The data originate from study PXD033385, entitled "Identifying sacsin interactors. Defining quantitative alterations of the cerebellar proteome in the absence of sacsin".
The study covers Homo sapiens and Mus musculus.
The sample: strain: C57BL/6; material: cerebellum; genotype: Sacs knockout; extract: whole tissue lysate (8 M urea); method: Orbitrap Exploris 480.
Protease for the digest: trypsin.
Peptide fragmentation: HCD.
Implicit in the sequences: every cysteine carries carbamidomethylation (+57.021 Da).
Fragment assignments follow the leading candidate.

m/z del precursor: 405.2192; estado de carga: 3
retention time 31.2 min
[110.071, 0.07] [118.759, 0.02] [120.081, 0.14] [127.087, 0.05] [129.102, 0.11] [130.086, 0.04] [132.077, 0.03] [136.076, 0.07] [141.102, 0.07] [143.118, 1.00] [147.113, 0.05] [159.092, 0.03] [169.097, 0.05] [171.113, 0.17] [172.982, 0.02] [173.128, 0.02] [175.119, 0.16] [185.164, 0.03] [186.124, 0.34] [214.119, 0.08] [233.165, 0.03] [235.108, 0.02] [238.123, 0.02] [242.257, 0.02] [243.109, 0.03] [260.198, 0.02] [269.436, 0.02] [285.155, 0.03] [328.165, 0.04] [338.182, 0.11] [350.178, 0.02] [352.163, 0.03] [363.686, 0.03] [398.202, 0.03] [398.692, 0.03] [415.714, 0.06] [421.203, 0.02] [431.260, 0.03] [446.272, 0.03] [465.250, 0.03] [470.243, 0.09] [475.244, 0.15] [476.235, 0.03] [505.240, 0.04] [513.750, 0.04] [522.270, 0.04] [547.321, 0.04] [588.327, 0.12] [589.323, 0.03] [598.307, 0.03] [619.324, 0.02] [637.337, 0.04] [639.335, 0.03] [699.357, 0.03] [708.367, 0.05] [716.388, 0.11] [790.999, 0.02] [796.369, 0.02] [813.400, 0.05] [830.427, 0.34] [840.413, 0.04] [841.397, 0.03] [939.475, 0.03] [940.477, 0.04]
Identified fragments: Imm-H (110.071), Imm-Y (136.076), a2 (143.118), b2 (171.113), y1 (175.119), int(NV-CO) (186.124), int(NV) (214.119), y3²⁺ (238.123), int(NQ) (243.109), b3 (285.155), y2 (338.182), y5-NH3²⁺ (350.178), y6²⁺ (415.714), y7²⁺ (465.250), y3 (475.244), y8-NH3²⁺ (513.750), y8²⁺ (522.270), y4 (588.327), y5-NH3 (699.357), y5 (716.388), y6-NH3 (813.400), y6 (830.427)
Leading candidate: GINVNQLHYR [99%]
Mods: none; Elemental formula: C53H84N18O15; Error: -0.5 ppm; Bond coverage: 8 of 9; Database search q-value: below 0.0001; Precursor neutral mass: 1212.636 Da; Order taken from the database: G1-I2